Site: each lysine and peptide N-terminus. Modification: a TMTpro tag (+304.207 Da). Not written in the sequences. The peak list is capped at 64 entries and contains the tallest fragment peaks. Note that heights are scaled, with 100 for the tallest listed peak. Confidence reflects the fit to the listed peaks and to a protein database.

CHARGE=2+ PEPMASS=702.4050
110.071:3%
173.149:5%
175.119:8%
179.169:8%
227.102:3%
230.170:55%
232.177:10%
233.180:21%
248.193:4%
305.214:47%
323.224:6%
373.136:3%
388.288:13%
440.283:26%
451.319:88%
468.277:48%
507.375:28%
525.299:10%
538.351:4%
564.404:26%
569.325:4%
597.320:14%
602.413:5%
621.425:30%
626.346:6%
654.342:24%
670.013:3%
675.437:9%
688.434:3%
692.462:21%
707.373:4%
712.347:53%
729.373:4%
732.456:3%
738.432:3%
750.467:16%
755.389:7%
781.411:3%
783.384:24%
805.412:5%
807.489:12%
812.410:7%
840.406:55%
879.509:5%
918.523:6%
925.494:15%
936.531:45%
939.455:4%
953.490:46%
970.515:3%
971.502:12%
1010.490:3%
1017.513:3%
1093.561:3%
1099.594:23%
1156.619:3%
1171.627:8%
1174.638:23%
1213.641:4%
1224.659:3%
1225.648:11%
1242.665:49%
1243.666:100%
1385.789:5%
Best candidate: YGEEGLK (prob. 99%)
Mods: only the fixed ones | Precursor mass error: +0.1 ppm | Explained intensity: 49% | Measured neutral mass: 1402.795 Da
Fragment matches:
451.32: y(1)
564.40: y(2)
621.43: y(3)
750.47: y(4)
879.51: y(5)
936.53: y(6)
468.28: b(1)
525.30: b(2)
654.34: b(3)
783.38: b(4)
840.41: b(5)
953.49: b(6)
732.46: y(4)-H2O
918.52: y(6)-H2O
440.28: a(1)
626.35: a(3)
755.39: a(4)
812.41: a(5)
925.49: a(6)
373.14: internal-GEEG
305.21: tag ion

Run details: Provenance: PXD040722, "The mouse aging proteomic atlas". Organism(s): Mus musculus. Recorded for this sample: strain: C57BL/6J; genotype: wild type; mixed in run: ages 6, 15, 24 and 30 months. Enzyme used for proteolysis: trypsin. The data come from Orbitrap Fusion Lumos.